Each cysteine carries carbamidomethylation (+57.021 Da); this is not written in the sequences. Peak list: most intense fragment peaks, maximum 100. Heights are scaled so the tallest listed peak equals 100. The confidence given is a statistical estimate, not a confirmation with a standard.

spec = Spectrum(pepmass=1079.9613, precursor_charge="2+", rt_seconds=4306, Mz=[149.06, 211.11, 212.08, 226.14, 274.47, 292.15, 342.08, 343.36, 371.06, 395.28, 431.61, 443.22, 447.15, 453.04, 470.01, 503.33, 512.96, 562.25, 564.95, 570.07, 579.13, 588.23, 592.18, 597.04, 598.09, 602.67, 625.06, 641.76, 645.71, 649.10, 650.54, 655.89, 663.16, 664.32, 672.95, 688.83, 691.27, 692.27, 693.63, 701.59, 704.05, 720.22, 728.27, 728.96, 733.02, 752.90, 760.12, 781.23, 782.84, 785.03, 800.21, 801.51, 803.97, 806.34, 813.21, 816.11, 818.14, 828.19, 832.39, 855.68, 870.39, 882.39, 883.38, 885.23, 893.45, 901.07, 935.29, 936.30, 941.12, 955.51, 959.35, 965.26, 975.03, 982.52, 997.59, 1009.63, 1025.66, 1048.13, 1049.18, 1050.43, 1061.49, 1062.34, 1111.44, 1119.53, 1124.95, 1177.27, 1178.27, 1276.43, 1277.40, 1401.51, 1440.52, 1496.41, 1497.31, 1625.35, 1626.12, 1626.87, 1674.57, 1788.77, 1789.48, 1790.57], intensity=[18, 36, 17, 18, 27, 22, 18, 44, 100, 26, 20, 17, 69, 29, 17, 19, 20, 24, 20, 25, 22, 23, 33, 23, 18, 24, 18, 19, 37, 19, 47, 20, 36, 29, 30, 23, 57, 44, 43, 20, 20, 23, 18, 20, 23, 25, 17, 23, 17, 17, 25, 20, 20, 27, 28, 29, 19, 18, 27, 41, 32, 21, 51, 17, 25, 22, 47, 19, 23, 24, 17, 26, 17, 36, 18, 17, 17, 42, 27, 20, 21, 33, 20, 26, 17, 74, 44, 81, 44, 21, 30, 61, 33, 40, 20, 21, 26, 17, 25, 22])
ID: PLCYEGYVEIEDEDGNEK, secure
Mods: only the fixed ones | Molecular formula: C92H135N21O37S | Theoretical neutral mass: 2157.9048 Da | Intensity explained: 37% | Cleavages seen: 13 of 17 | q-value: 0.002 | Source protein: Aspartyl/glutamyl-tRNA(Asn/Gln) amidotransferase subunit B (gatB, D6GSC1) | Location: 98-115 | Order not shown by the fragments: P1-L2, G15-K18
Annotated peaks: b3 (371.06), y11 (1276.43), y10 (1177.27), y4 (447.15), y13 (1496.41), y6 (691.27), b7 (883.38), y8 (935.29), y11 isotope (1277.40), y10 isotope (1178.27), y9 (1048.13), y14 (1625.35), b8 (982.52), b5 (663.16), b2 (211.11), y13 isotope (1497.31), y14^2+ (813.21), y7 (806.34), y9 isotope (1049.18), y5 (562.25), b6 (720.22), b9 (1111.44), y8 isotope (936.30), y16^2+ (975.03), y15 (1788.77)

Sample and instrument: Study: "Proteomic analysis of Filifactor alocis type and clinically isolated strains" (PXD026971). This sample is of Filifactor alocis origin. Sample details: material: cells; medium: fastidious anaerobe agar; time: 3 days; extract: tryptic digest (PreOmics iST). enzyme=trypsin. MS2 spectra: HCD, acquired on Orbitrap Fusion. Fragment tolerance: 0.5 m/z.